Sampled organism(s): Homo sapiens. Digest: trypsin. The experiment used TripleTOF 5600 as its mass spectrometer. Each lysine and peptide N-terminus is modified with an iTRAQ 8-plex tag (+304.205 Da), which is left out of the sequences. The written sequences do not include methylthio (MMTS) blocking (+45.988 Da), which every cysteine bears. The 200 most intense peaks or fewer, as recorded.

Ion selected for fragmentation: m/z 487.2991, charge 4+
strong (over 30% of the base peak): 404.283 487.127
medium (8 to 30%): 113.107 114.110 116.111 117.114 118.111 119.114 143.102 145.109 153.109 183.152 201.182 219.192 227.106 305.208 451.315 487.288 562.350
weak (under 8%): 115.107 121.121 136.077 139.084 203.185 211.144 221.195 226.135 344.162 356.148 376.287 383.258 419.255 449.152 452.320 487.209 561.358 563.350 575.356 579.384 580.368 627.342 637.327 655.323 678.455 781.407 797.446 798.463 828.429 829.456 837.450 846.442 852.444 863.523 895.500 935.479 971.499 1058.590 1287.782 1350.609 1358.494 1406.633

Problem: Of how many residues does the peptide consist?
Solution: It contains 12 residues.

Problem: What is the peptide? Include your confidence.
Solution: VPEESVLPLVQK
How sure: confident, 99%

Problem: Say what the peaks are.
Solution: tag reporter at 113.107 | tag reporter at 114.110 | tag reporter at 115.107 | tag reporter at 116.111 | tag reporter at 117.114 | tag reporter at 118.111 | tag reporter at 119.114 | tag reporter at 121.121 | int(PEE) at 356.148 | a1 at 376.287 | b1 at 404.283 | y1 at 451.315 | y1 iso1 at 452.320 | y2-NH3 at 562.350 | y2-NH3 iso1 at 563.350 | y2 at 579.384 | y3 at 678.455 | b5-H2O at 828.429 | b5 at 846.442 | b7 at 1058.590

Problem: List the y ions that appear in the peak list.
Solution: y1, y2 and y3.

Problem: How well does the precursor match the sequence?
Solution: We calculate m/z 487.3000, so the error is -1.9 ppm.

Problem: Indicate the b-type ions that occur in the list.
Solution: b1, b5 and b7.